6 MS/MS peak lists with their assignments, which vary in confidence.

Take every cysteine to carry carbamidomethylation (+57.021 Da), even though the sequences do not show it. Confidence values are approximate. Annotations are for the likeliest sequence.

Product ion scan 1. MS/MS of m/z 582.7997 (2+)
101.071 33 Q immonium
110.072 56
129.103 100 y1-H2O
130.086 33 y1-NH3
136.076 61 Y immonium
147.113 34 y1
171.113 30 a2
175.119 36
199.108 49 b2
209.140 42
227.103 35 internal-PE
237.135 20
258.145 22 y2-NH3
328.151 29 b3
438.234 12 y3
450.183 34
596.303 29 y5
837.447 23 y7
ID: TPELQASYQK
Probability: 99%
Molecular formula: C51H81N13O18
Precursor mass error: +2.2 ppm
Cleavage: one end was not made by the enzyme

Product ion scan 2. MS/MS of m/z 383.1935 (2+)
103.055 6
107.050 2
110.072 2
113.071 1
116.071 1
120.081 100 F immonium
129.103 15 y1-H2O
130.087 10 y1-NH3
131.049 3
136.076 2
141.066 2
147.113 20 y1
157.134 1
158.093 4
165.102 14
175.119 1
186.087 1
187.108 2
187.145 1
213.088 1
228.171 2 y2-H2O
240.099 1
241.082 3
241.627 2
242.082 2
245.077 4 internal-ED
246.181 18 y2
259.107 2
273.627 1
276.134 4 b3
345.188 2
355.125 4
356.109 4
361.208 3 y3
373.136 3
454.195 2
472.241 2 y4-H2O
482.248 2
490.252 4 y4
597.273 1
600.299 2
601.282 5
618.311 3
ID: GFAEDVK
Probability: 80%
Close rivals: FGAEDVK, 10%

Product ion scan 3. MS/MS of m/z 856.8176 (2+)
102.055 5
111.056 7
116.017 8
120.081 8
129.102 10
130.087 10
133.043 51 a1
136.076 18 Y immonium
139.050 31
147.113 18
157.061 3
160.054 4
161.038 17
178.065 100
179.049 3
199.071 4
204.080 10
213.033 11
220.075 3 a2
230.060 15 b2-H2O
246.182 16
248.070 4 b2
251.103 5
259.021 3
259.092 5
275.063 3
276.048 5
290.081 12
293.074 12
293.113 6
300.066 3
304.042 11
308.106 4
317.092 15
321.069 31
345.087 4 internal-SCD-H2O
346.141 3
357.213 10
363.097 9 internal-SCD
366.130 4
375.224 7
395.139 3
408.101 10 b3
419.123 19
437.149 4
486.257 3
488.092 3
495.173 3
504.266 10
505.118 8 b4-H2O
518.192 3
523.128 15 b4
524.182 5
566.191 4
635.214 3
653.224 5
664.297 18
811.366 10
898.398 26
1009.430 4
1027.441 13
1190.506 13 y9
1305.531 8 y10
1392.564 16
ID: CSCDAVQS[+79.9663]VQCYR
Probability: 20%
Close rivals: CSCDAVQSVQCY[+79.9663]R, 10%

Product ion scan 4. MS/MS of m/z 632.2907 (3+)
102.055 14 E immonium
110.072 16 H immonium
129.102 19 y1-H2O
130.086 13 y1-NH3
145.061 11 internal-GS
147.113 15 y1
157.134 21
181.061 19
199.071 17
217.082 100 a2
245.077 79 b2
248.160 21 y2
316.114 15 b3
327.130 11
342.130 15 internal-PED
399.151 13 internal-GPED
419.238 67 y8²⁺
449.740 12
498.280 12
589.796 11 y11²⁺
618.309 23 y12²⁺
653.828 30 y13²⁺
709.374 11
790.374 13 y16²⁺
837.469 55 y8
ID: DEAGSEAGPEDPRGAHATK
Probability: 90%
Molecular formula: C76H119N25O32
Precursor mass error: +2.6 ppm
From protein: Fibrinogen alpha chain (FGA, A0A3Q2HTG2)
Protein's organism: Equus caballus
Cleavage: one end was not made by the enzyme

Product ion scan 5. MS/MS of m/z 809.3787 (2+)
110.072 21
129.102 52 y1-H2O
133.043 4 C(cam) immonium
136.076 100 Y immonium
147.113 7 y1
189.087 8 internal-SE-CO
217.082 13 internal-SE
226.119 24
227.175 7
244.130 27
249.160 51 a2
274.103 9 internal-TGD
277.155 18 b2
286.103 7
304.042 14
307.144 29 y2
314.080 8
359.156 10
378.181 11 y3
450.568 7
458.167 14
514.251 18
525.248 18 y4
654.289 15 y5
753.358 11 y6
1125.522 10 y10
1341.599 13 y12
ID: LYSETGDVVEFACK
Probability: 99%
Molecular formula: C71H108N16O25S
Precursor mass error: +2.2 ppm

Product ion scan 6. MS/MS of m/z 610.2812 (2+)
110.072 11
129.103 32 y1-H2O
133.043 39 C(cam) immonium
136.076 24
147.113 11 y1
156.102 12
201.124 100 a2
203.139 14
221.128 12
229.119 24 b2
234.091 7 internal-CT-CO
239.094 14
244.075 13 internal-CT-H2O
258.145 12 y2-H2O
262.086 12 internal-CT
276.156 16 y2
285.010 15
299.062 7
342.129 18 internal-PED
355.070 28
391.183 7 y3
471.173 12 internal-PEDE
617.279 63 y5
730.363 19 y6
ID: DICTLPEDEK
Probability: 99%
Molecular formula: C50H82N12O21S
Precursor mass error: +3.3 ppm
From protein: Albumin (ALB, P35747)
Protein's organism: Equus caballus
Cleavage: one end was not made by the enzyme

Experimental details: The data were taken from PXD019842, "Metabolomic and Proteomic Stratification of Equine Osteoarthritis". Taxon: Equus caballus. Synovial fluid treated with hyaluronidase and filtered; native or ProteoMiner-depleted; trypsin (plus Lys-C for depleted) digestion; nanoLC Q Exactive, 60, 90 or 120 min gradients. Proteolysis was carried out with trypsin. The instrument was Q Exactive.